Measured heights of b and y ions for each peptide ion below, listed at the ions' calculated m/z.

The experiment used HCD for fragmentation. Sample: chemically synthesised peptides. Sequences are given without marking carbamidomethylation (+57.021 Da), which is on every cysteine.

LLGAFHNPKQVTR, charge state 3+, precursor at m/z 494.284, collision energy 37
175.119 260 y1+
227.175 79 b2+
276.167 32 y2+
364.724 21 y6++
375.235 84 y3+
421.746 39 y7++
490.275 254 y8++
503.294 135 y4+
563.809 106 y9++
599.328 37 y10++
627.839 443 y11++
631.389 79 y5+
684.381 90 y12++
728.441 999 y6+
842.484 557 y7+
979.543 184 y8+

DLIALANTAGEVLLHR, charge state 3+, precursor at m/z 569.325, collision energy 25
175.119 17 y1+
229.118 289 b2+
312.178 25 y2+
342.202 128 b3+
413.239 85 b4+
425.262 21 y3+
526.324 20 b5+
538.346 30 y4+
555.307 78 y10++
590.825 299 y11++
637.414 17 y5+
647.367 340 y12++
682.886 999 y13++
739.428 543 y14++
766.457 6 y6+
823.478 78 y7+
894.516 56 y8+
940.510 5 b10+
995.563 32 y9+
1109.606 7 y10+
1180.643 16 y11+

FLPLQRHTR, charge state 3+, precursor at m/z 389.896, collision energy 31
175.119 84 y1+
261.160 29 b2+
276.167 19 y2+
285.167 9 y4++
349.196 59 y5++
358.213 9 b3+
405.738 160 y6++
413.226 41 y3+
446.761 7 b7++
454.265 999 y7++
510.807 56 y8++
569.327 5 y4+
697.385 4 y5+

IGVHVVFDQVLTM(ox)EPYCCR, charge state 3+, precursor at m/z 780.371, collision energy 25
175.119 25 y1+
335.150 70 y2+
378.152 239 y5++
407.240 28 b4+
434.240 26 b8++
495.180 58 y3+
498.269 309 b9++
506.309 73 b5+
516.191 107 y7++
547.803 270 b10++
566.715 230 y8++
604.345 71 b11++
605.377 88 b6+
623.257 142 y9++
654.869 161 b12++
658.244 75 y4+
728.387 19 b13++
752.445 82 b7+
755.296 999 y5+
792.908 76 b14++
867.472 65 b8+
884.339 335 y6+
995.531 429 b9+
1031.374 252 y7+
1094.599 444 b10+
1132.422 448 y8+
1207.683 240 b11+
1245.506 172 y9+
1308.731 56 b12+
1344.574 21 y10+
1584.809 21 b14+

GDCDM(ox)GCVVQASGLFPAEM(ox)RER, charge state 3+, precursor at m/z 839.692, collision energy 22
175.119 159 y1+
333.086 162 b3+
452.719 365 y7++
526.253 189 y8++
595.149 221 b5+
611.306 171 y10++
690.340 223 y12++
754.370 564 y13++
803.904 519 y14++
853.438 456 y15++
933.453 386 y16++
961.964 999 y17++
1035.482 522 y18++
1092.995 465 y19++

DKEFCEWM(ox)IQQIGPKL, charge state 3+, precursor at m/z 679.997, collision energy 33
132.102 204 y1+
187.090 84 b3++
244.129 204 b2+
260.197 180 y2+
340.639 11 b5++
357.250 377 y3+
373.172 212 b3+
405.160 34 b6++
414.271 999 y4+
448.782 21 y8++
498.200 66 b7++
520.240 159 b4+
522.299 43 y9++
527.355 380 y5+
571.718 146 b8++
655.414 233 y6+
680.271 76 b5+
756.318 20 b11++
783.472 327 y7+
809.313 230 b6+
896.556 350 y8+
995.393 130 b7+
1043.592 93 y9+
1142.428 71 b8+
1229.671 14 y10+

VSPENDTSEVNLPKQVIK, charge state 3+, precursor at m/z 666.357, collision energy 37
147.113 257 y1+
187.108 162 b2+
260.197 137 y2+
356.739 156 y6++
359.265 85 y3+
413.281 14 y7++
470.303 63 y8++
487.324 117 y4+
519.837 58 y9++
615.419 88 y5+
627.874 76 y11++
678.398 82 y12++
712.472 999 y6+
735.912 45 y13++
792.933 69 y14++
825.556 179 y7+
857.455 61 y15++
905.981 49 y16++
939.599 325 y8+
1038.667 153 y9+
1167.710 72 y10+
1254.742 139 y11+
1355.789 44 y12+

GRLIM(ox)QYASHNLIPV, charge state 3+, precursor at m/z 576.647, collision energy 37
118.086 21 y1+
215.139 999 y2+
294.170 13 b5++
327.214 11 b3+
358.200 9 b6++
439.731 14 b7++
440.298 32 b4+
475.250 15 b8++
587.295 196 b10++
644.317 714 b11++
644.821 372 y11++
700.859 142 b12++
701.363 77 y12++
715.392 83 b6+
878.455 34 b7+
949.492 88 b8+
1036.524 142 b9+
1173.583 12 b10+